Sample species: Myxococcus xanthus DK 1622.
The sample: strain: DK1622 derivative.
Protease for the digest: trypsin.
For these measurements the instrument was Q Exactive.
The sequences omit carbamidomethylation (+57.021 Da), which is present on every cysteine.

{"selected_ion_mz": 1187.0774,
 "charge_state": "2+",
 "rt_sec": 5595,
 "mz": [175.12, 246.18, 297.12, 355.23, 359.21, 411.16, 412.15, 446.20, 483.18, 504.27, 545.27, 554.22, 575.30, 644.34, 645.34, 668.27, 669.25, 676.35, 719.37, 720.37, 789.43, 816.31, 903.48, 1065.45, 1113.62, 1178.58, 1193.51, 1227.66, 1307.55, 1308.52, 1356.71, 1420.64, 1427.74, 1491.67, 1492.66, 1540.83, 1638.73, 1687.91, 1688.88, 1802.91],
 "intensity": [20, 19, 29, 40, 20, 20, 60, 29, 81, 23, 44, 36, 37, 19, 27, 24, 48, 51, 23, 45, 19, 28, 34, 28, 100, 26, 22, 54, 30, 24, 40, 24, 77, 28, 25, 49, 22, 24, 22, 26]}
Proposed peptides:
1. QGQDAADFLAENPLNLTAEEVK, probability 0.99
PTMs: none; Precursor mass error: -3.9 ppm; Explained intensity: 63%; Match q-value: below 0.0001; Species: Myxococcus xanthus; Neutral mass: 2372.140 Da; Residues whose order the peaks leave open: Q1-A6, D7-F8, P13-L14, V21-K22
Assignments: y10 at 1113.62; b5-NH3 at 483.18; y13 at 1427.74; b4-NH3 at 412.15; y11 at 1227.66; y6 at 676.35; y14 at 1540.83; b7-NH3 at 669.25; y12 at 1356.71; y5 at 575.30; b6-NH3 at 554.22; y8 at 903.48; b3-NH3 at 297.12; b8-NH3 at 816.31; precursor-NH3 2+ at 1178.58; y16 at 1802.91; b7-H2O at 668.27; y4 at 504.27; b4-H2O at 411.16; y7 at 789.43; y2 at 246.18